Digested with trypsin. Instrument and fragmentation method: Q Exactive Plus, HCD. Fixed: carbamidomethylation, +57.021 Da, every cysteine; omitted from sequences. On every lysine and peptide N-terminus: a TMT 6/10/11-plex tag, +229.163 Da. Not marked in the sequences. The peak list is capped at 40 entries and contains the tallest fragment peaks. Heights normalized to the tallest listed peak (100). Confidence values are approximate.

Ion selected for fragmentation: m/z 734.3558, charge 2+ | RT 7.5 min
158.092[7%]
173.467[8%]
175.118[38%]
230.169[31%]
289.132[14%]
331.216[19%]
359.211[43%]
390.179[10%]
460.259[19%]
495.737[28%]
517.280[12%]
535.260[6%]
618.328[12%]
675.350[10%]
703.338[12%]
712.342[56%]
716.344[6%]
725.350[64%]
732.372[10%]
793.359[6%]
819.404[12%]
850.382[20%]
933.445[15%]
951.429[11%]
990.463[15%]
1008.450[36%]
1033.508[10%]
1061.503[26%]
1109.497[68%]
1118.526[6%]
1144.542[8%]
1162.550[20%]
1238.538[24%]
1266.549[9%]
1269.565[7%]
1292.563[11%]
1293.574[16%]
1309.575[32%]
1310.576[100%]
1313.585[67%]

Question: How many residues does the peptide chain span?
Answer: A total of 13 residues.

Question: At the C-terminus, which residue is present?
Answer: Residue: arginine (R).

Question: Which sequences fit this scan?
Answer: ETGTGGSNGATMR
P(correct): 0.99

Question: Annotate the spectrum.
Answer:
y1-NH3+: 158.092
y1+: 175.118
cleaved tag: 230.169
y2-NH3+: 289.132
a1+: 331.216
b1+: 359.211
y3-NH3+: 390.179
b2+: 460.259
b3+: 517.280
y5+: 535.260
b4+: 618.328
b5+: 675.350
p-H2O++: 725.350
b6+: 732.372
y8+: 793.359
b7+: 819.404
y9+: 850.382
b8+: 933.445
y10+: 951.429
b9+: 990.463
y11+: 1008.450
a10+: 1033.508
b10+: 1061.503
y12+: 1109.497
b11-H2O+: 1144.542
b11+: 1162.550

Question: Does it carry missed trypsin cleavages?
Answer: Count: 0.